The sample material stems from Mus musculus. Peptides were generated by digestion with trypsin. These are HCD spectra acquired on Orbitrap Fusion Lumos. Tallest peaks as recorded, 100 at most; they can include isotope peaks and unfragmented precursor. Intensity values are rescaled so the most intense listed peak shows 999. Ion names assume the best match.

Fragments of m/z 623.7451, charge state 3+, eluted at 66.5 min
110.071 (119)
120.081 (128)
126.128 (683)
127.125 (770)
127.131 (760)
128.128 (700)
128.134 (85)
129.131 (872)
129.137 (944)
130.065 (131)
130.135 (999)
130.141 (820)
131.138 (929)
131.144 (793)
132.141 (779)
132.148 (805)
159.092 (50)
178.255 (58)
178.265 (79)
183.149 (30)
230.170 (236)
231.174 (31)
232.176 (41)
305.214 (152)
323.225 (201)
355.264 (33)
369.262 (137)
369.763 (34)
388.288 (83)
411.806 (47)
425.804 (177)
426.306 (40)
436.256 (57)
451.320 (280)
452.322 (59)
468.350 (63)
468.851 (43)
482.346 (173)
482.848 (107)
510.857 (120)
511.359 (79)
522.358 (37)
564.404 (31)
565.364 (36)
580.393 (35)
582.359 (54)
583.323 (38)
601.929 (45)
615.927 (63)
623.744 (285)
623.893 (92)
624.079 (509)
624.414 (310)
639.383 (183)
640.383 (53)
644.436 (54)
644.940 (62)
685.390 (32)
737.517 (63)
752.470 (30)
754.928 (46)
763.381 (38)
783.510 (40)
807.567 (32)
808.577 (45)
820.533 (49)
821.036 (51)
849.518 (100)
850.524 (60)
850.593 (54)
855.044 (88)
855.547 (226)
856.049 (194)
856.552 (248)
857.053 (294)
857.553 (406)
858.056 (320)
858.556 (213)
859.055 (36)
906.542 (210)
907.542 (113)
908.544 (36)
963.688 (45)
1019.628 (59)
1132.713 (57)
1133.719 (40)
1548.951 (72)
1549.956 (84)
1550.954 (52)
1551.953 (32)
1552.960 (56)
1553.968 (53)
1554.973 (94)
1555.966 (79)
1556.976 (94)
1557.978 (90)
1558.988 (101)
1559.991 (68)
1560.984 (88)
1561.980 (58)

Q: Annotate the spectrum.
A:
y1 +K(+304.21): 451.32
y2 +M: 582.36
y3 +G: 639.38
y4 +L: 752.47
y5 +P: 849.52
y6 +G: 906.54
y7 +L: 1019.63
y8 +L: 1132.71
b1 +(+304.21)-K(+304.21): 737.52
b1 2+: 369.26
b2 +L: 850.59
b2 2+: 425.80
b3 +L: 963.69
b3 2+: 482.35
b4 2+ +G: 510.86
b6 2+ +PL: 615.93
b7 2+ +G: 644.44
parent 3+: 623.74
tag ion: 305.21
tag reporter: 126.13
tag reporter: 127.13
tag reporter: 127.13
tag reporter: 128.13
tag reporter: 128.13
tag reporter: 129.13
tag reporter: 129.14
tag reporter: 130.14
tag reporter: 130.14
tag reporter: 131.14
tag reporter: 131.14
tag reporter: 132.14
tag reporter: 132.15
b1 2+ 13C: 369.76
b2 2+ 13C: 426.31
y1 13C: 452.32
b3 2+ 13C: 482.85
b4 2+ 13C: 511.36
parent 3+ 13C: 624.08
parent 3+ 13C2: 624.41
y3 13C: 640.38
b7 2+ 13C: 644.94
y5 13C: 850.52
y6 13C: 907.54
y6 13C2: 908.54
y8 13C: 1133.72

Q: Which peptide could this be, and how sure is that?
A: (+304.21)-K(+304.21)LLGPLGMK(+304.21)
Confidence in the match: firm
Other contenders: -

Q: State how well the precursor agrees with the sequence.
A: By calculation the m/z is 623.7440, which means an error of +1.7 ppm.

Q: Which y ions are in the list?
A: y1, y2, y3, y4, y5, y6, y7 and y8.